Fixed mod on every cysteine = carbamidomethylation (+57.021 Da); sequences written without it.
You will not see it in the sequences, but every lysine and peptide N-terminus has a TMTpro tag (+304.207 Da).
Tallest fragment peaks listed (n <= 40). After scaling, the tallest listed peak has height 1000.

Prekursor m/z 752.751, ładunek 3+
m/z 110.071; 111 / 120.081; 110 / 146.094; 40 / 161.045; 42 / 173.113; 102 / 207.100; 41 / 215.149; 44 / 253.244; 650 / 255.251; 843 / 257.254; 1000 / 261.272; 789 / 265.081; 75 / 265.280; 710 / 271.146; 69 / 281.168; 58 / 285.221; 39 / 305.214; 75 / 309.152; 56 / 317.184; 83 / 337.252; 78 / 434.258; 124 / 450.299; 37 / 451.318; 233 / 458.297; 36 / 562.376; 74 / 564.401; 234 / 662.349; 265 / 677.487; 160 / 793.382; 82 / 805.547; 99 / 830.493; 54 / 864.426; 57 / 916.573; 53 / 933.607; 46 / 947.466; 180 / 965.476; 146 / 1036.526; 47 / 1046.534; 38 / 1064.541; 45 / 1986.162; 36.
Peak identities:
- 451.318: y1 +K
- 564.401: y2 +L
- 677.487: y3 +L
- 805.547: y4 +Q
- 933.607: y5 +Q
- 434.258: b1 +E
- 662.349: b3 +PM
- 793.382: b4 +M
- 864.426: b5 +A
- 965.476: b6 +T
- 1064.541: b7 +V
- 916.573: y5-NH3
- 947.466: b6-H2O
- 1046.534: b7-H2O
- 305.214: whole tag
Top hit: EPMMATVCVQQLLK - near certain, 99%
PTMs: only the fixed ones | Elemental formula: C86[13C]14H172N20[15N]4O27S3 | Monoisotopic mass: 2255.2337 Da | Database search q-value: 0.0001 | Neutral mass: 2255.231 Da | Order taken from the database: P2-M3, C8-V9

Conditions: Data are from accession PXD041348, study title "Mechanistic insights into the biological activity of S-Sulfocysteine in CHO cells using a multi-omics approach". Organism of origin: Cricetulus griseus. Experimental condition: run type: fraction series; strain: CHO-K1 GS; material: cells; extract: tryptic peptides, high pH reversed-phase fraction; fraction: fraction 4. Proteolysis: trypsin. The instrument was timsTOF Pro.